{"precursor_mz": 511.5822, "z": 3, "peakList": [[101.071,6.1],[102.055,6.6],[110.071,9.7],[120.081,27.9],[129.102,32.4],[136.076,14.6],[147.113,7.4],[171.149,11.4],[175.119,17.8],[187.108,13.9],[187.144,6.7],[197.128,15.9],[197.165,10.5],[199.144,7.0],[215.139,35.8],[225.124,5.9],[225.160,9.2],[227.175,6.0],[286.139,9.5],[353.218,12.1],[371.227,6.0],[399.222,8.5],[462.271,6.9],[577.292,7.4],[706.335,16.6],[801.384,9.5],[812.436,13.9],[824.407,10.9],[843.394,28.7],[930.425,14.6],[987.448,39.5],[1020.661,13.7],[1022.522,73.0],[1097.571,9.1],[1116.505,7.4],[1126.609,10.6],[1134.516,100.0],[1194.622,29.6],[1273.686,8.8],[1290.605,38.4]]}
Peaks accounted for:
102.055 a1
110.071 imm. H
120.081 imm. F
175.119 y1
215.139 a2
225.124 b2-H2O
371.227 a4
399.222 b4
462.271 y4
577.292 y5
706.335 y6
843.394 y7
930.425 y8
987.448 y9
1116.505 y10-H2O
1134.516 y10
1290.605 y12
Leading candidate: EIGVFGSHEDISSR - 99%
Modified residues: none | Chemical formula: C65H101N19O24 | Theoretical neutral mass: 1531.7267 Da | Mass error: -1.2 ppm | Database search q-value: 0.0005 | Neutral mass: 1531.725 Da

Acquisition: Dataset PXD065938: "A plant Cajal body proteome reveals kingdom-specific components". The sample was prepared from Nicotiana benthamiana. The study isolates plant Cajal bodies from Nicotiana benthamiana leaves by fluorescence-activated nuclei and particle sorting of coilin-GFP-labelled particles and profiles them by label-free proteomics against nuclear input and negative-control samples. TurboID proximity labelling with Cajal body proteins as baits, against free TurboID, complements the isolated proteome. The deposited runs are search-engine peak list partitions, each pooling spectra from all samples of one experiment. Sample details: material: leaf nuclear fractions and isolated Cajal bodies; extract: fluorescence-activated sorted nuclei and particles, crosslink reversed; method: label-free, Orbitrap Exploris 480, top20 HCD; pooled peak list. Proteolysis was carried out with trypsin. Processing: isotope clusters collapsed and converted to charge 1; other peaks left as measured.